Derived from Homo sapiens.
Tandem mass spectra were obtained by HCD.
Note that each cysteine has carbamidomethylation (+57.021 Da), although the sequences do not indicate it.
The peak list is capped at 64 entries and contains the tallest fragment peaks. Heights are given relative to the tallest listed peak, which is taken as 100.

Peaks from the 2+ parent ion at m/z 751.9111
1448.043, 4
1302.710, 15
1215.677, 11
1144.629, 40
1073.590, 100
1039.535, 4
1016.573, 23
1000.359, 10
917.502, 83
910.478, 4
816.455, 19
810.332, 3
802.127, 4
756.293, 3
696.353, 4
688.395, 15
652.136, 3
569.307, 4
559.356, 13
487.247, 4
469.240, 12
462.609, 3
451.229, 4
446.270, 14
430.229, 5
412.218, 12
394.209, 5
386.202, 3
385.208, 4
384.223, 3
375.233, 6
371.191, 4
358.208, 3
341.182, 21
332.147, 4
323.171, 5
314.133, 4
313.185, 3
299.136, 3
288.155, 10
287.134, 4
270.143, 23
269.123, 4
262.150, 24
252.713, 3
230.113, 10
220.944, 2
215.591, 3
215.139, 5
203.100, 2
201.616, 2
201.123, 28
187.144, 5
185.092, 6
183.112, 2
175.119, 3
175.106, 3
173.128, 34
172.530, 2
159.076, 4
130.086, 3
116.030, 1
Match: SLSAAGVTQELAISR
Probability: 0.99
Also possible: none close
Modified residues: none | Theoretical neutral mass: 1501.8100 Da | Error: -1.6 ppm | Share of listed intensity explained: 83% | Bonds covered: 13 of 14 | Observed mass: 1501.808 Da | Stretches of unproven order: S1-L2
Peaks accounted for:
159.076  internal-SA
173.128  a2
175.119  y1
183.112  b2-H2O
201.123  b2
230.113  internal-TQ
262.150  y2
270.143  b3-H2O
287.134  internal-SAAG
288.155  b3
341.182  b4-H2O
358.208  y3-NH3
371.191  internal-QEL
375.233  y3
386.202  internal-GVTQ
412.218  b5-H2O
430.229  b5
446.270  y4
469.240  b6-H2O
487.247  b6
559.356  y5
688.395  y6
816.455  y7
917.502  y8
1016.573  y9
1039.535  b11-H2O
1073.590  y10
1144.629  y11
1215.677  y12
1302.710  y13